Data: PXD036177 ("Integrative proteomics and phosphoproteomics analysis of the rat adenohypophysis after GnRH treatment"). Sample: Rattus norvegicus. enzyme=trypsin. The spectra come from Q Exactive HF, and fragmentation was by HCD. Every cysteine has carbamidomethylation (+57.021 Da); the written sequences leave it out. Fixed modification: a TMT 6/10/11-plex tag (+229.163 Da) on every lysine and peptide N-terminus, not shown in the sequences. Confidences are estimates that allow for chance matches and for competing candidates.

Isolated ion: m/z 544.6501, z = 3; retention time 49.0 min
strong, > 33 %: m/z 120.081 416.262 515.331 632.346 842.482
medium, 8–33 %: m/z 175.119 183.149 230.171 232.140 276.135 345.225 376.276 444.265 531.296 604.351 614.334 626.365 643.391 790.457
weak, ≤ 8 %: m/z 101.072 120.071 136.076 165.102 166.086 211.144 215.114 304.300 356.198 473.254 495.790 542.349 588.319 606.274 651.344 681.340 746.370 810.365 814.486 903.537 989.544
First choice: VDSTPLFQVALGR - 99%
Monoisotopic mass: 1630.9245 Da
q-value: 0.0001
Observed mass: 1630.928 Da
Residues whose order the peaks leave open: V1-D2
Identified fragments: 175.12 (y1) | 232.14 (y2) | 345.23 (y3) | 416.26 (y4) | 515.33 (y5) | 643.39 (y6) | 790.46 (y7) | 903.54 (y8) | 444.27 (b2) | 531.30 (b3) | 632.35 (b4) | 842.48 (b6) | 989.54 (b7) | 215.11 (y2-NH3) | 626.37 (y6-NH3) | 614.33 (b4-H2O) | 604.35 (a4) | 814.49 (a6) | 183.15 (int(PL-CO)) | 211.14 (int(PL)) | 276.14 (int(FQ)) | 101.07 (immonium Q) | 120.08 (immonium F) | 230.17 (whole tag)